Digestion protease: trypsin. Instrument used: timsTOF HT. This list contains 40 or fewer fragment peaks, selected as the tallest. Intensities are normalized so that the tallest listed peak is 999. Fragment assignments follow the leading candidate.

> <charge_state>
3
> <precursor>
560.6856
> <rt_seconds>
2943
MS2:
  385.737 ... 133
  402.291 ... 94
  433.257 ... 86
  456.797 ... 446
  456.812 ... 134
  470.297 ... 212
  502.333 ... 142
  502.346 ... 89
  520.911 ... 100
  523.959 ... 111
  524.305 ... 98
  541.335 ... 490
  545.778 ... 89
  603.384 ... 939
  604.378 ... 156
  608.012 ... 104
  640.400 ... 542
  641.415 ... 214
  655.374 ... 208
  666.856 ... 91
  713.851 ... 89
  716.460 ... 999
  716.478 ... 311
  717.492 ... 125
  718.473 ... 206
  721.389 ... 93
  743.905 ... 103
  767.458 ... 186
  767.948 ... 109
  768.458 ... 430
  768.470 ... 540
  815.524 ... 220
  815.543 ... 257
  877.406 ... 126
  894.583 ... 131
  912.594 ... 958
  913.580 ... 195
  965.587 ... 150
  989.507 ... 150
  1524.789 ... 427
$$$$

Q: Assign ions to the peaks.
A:
| m/z | ion |
|---|---|
| 502.333 | y4 |
| 603.384 | y5 +T |
| 716.460 | y6 +I |
| 815.543 | y7 +V |
| 912.594 | y8 +P |
| 456.797 | y8^2 |
| 470.297 | b4 |
| 541.335 | b5 +A |
| 640.400 | b6 +V |
| 768.458 | b7 +Q |
| 433.257 | b8^2 +P |
| 894.583 | y8-H2O |
| 524.305 | b5-NH3 |

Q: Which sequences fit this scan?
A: VKEIAVQPVITTILR
How sure: 99%

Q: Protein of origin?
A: Uracil phosphoribosyltransferase (D1632_05970, A0A3M7LDV5), residues 67 to 81.

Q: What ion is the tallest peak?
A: The peak at m/z 716.460 belongs to y6, i.e. the last 6 residues (ITTILR), charge 1+.

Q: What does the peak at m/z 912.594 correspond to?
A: That peak, m/z 912.594, is y8: the last 8 residues (PVITTILR), charge 1+.